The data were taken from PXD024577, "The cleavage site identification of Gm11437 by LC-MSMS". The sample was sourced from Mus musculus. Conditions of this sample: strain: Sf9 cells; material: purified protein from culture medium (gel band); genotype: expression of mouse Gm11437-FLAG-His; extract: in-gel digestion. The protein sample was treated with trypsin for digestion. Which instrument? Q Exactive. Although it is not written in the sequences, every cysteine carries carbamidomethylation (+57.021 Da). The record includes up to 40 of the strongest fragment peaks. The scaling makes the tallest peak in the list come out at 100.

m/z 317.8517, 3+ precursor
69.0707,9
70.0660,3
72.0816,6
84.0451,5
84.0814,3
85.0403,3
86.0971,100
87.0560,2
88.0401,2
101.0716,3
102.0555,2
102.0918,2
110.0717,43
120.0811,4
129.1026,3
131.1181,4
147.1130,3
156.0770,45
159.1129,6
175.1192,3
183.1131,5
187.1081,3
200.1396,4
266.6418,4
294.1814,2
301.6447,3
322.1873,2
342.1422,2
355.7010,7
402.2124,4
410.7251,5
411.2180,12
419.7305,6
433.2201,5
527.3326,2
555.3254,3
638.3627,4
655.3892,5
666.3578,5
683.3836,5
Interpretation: IQVRLGEH, 45% or LQVRLGEH, 45%
These differ only by I and L, which have the same mass.
Precursor neutral mass: 950.533 Da
Marked peaks, taking the likeliest candidate:
69.0707,9 "?"
70.0660,3 "?"
72.0816,6 "immonium V"
84.0451,5 "immonium E-18"
84.0814,3 "?"
85.0403,3 "?"
86.0971,100 "immonium L/I"
87.0560,2 "?"
88.0401,2 "?"
101.0716,3 "immonium Q"
102.0555,2 "immonium E"
102.0918,2 "?"
110.0717,43 "immonium H"
120.0811,4 "?"
129.1026,3 "?"
131.1181,4 "?"
147.1130,3 "?"
156.0770,45 "y1"
159.1129,6 "?"
175.1192,3 "?"
183.1131,5 "?"
187.1081,3 "?"
200.1396,4 "?"
266.6418,4 "?"
294.1814,2 "?"
301.6447,3 "?"
322.1873,2 "?"
342.1422,2 "y3"
355.7010,7 "y6^2"
402.2124,4 "?"
410.7251,5 "y7-18^2"
411.2180,12 "y7-17^2"
419.7305,6 "y7^2"
433.2201,5 "?"
527.3326,2 "?"
555.3254,3 "?"
638.3627,4 "?"
655.3892,5 "?"
666.3578,5 "?"
683.3836,5 "?"